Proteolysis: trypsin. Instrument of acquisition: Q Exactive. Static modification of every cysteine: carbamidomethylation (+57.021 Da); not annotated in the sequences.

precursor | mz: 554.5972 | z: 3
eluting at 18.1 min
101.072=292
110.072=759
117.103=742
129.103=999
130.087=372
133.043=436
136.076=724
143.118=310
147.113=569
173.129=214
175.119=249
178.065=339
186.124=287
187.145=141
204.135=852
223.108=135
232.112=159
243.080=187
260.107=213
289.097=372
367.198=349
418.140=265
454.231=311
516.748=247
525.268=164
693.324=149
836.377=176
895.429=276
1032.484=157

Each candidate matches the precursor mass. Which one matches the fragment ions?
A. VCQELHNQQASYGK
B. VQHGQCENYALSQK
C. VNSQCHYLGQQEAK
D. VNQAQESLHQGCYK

(A)
The matched b and y ions number 9 for A, 1 for B, 1 for C and 1 for D.

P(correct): 99%
What each peak is:
- y1, 147.113
- y2, 204.135
- y3, 367.198
- y4, 454.231
- y5, 525.268
- y8, 895.429
- y9, 1032.484
- y9 2+, 516.748
- b2, 260.107
- y1-H2O, 129.103
- y1-NH3, 130.087
- y2-H2O, 186.124
- y12-NH3 2+, 693.324
- a2, 232.112
- internal CQ, 289.097
- internal CQE, 418.140
- imm. Q, 101.072
- imm. H, 110.072
- imm. C(cam), 133.043
- imm. Y, 136.076